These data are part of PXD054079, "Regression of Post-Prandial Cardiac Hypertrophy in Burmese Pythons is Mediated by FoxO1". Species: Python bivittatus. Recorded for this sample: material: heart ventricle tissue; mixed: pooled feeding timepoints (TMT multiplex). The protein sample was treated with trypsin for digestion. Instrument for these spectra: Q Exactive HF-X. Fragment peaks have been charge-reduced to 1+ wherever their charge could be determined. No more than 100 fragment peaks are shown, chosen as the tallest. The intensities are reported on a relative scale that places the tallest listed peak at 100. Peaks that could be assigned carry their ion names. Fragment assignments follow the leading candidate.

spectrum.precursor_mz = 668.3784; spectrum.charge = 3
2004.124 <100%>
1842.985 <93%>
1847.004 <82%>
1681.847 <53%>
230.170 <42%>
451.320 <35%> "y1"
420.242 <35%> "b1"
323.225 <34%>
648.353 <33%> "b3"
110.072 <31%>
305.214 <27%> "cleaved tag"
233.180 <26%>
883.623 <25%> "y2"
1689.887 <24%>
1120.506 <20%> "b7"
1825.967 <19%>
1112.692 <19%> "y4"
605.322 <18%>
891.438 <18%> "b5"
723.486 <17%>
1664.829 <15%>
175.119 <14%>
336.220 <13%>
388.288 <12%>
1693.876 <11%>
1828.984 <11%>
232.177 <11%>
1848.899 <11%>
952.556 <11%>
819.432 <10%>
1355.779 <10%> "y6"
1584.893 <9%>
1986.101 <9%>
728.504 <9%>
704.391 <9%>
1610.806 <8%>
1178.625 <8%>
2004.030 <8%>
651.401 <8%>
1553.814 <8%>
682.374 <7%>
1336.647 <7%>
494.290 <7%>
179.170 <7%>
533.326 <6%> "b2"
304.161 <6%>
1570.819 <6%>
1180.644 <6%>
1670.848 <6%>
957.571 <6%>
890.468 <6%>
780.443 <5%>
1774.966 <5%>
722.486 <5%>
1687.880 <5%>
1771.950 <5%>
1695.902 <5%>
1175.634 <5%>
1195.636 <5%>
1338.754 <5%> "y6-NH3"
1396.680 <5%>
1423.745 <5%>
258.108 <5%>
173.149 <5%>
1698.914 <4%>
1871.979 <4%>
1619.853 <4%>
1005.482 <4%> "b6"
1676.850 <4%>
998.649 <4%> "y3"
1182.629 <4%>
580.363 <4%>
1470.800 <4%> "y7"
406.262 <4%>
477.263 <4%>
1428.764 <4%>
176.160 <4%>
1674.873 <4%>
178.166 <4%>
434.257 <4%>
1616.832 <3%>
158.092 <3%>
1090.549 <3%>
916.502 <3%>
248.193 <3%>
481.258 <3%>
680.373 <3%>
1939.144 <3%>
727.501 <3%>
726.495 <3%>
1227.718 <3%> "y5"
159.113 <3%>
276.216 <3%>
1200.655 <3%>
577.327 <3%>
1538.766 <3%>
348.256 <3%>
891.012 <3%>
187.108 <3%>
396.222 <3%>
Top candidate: [+304.2071]-DLDQDNDK[+304.2071]K[+304.2071]
Probability: 0.99
Modifications: a TMTpro tag on the N-terminus, a TMTpro tag on K8 and a TMTpro tag on K9
Theoretical neutral mass: 2002.1153 Da
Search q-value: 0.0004
Protein match: 45 kDa calcium-binding protein (SDF4, A0A9F2NBM6)
Protein positions: 238-246
Species: Python bivittatus
Observed mass: 2002.113 Da
Order not fixed by the main ion series: none